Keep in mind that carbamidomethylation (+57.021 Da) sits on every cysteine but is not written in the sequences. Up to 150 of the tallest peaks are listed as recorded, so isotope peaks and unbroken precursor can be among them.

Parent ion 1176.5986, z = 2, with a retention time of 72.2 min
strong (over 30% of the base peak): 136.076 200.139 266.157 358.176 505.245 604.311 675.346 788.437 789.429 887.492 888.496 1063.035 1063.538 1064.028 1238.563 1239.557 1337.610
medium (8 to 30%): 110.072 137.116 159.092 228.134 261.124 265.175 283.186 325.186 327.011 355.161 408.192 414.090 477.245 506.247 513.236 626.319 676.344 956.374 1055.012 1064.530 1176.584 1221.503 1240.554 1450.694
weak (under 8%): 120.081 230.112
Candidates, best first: {"NIPPYFVALVPQEEELDDQK(+8)": 0.90}
PTMs: a heavy SILAC label on K20 | Molecular formula: C101[13C]6H162N22[15N]2O35 | Precursor error: +2.1 ppm | Intensity explained: 68% | Backbone bonds with an ion: 8 of 19 | From protein: X-ray repair cross-complementing protein 6 (XRCC6, P12956) | Location: 405-424
Explained peaks: Imm-F 120.081 | Imm-Y 136.076 | y1-H2O 137.116 | a2 200.139 | b2 228.134 | int PY 261.124 | y2-H2O 265.175 | y2-NH3 266.157 | y2 283.186 | b3 325.186 | int PQE 355.161 | int PPY 358.176 | int PYF 408.192 | int PPYF 505.245 | int PPYF isotope 506.247 | y4 513.236 | int PPYFV 604.311 | y5 626.319 | int PPYFVA 675.346 | int PPYFVA isotope 676.344 | y18 2+ 1063.035 | y18 2+ isotope 1063.538 | prec 2+ 1176.584 | y10 1238.563 | y10 isotope 1239.557 | y10 2nd isotope 1240.554 | y11 1337.610 | y12 1450.694

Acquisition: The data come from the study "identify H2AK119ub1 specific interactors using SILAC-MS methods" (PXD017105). Sample species: Homo sapiens. The sample: strain: HEK293T; material: nuclear extract pull-down; extract: mononucleosome pull-down, in-gel digest; bait: H2AK119ub1 mononucleosome and unmodified H2A mononucleosome mixed. Proteins were cut into peptides with trypsin. Acquired on Q Exactive with HCD.